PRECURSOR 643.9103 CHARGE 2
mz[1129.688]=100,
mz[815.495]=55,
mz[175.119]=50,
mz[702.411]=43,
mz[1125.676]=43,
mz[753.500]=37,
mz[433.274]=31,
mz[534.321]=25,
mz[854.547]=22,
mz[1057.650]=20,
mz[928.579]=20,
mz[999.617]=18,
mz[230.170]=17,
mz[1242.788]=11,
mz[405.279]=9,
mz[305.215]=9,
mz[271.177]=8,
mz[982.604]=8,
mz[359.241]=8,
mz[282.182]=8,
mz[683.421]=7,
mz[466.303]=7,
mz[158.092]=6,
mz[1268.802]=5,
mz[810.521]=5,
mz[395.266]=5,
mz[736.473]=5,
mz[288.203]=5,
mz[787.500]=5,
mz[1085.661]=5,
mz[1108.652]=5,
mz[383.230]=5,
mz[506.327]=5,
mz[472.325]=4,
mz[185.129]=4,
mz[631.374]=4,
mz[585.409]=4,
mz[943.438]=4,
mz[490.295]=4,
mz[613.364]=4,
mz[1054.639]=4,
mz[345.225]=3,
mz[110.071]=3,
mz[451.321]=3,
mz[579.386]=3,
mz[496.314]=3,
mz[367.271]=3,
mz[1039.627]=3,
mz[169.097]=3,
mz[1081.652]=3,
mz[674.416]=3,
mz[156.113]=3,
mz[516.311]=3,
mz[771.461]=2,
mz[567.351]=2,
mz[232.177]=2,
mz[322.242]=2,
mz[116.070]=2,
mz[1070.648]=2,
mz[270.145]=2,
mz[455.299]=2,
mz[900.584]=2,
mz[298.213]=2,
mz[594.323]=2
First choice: [TMTpro]-QTPALIAIR
Chance of being right: 99%
Formula: C52[13C]7H104N14[15N]2O15
Error: +1.4 ppm
Share of listed intensity explained: 60%
Cleavages seen: 8 of 8
Organism: Mus musculus
Precursor neutral mass: 1285.806 Da
Fragment ions: 175.119 y1, 288.203 y2, 359.241 y3, 472.325 y4, 585.409 y5, 753.500 y7, 854.547 y8, 433.274 b1, 534.321 b2, 631.374 b3, 702.411 b4, 815.495 b5, 928.579 b6, 999.617 b7, 158.092 y1-NH3, 271.177 y2-NH3, 455.299 y4-NH3, 736.473 y7-NH3, 516.311 b2-H2O, 613.364 b3-H2O, 405.279 a1, 506.327 a2, 674.416 a4, 787.500 a5, 900.584 a6, 169.097 int(PA), 185.129 int(AL), 270.145 int(TPA), 282.182 int(PAL), 298.213 int(ALI), 383.230 int(TPAL), 395.266 int(PALI), 466.303 int(PALIA), 579.386 int(PALIAI), 305.215 intact tag

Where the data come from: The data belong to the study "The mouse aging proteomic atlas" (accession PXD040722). The sample is from Mus musculus. The sample: strain: C57BL/6J; genotype: wild type; mixed in run: ages 6, 15, 24 and 30 months. The digesting enzyme was trypsin. Source instrument: Orbitrap Fusion Lumos.